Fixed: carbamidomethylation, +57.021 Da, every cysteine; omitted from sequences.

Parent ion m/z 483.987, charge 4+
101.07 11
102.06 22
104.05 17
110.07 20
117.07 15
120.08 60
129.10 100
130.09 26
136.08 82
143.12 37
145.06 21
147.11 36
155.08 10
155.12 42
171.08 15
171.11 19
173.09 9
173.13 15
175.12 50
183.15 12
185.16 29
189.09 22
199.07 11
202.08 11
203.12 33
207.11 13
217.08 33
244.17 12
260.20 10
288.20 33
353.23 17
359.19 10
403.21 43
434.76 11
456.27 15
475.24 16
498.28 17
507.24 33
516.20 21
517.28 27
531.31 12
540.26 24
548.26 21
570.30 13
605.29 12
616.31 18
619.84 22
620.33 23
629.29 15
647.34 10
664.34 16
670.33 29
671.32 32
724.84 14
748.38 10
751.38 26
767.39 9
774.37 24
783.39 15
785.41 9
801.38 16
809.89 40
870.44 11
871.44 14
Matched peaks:
* 175.12 = y1 +R
* 403.21 = y3 +PM
* 531.31 = y4 +K
* 724.84 = y11^2
* 774.37 = y12^2 +V
* 809.89 = y13^2 +A
* 540.26 = y13^3
* 145.06 = b2 +SG
* 202.08 = b3 +G
* 801.38 = y13-NH3^2
* 117.07 = a2
* 101.07 = Imm-Q
* 102.06 = Imm-E
* 104.05 = Imm-M
Proposed peptide: SGGLAVQRDEEEMKPMR - 0.99
Modifications: none | Chemical formula: C78H133N25O28S2 | Theoretical neutral mass: 1931.9193 Da | Matched intensity: 22% | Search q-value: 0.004 | From protein: Major facilitator superfamily (MFS) profile domain-containing protein (DPMN_119543, A0A9D4GJD3) | Position in protein: 544-560

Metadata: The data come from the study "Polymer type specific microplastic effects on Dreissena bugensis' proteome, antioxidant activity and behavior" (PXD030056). The sample comes from Dreissena rostriformis bugensis. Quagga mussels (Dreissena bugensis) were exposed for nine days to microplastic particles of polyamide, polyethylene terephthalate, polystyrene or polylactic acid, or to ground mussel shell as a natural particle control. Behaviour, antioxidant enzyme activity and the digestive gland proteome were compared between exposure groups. Sample conditions: material: digestive gland. Protein cleavage by trypsin. The data come from Q Exactive HF-X.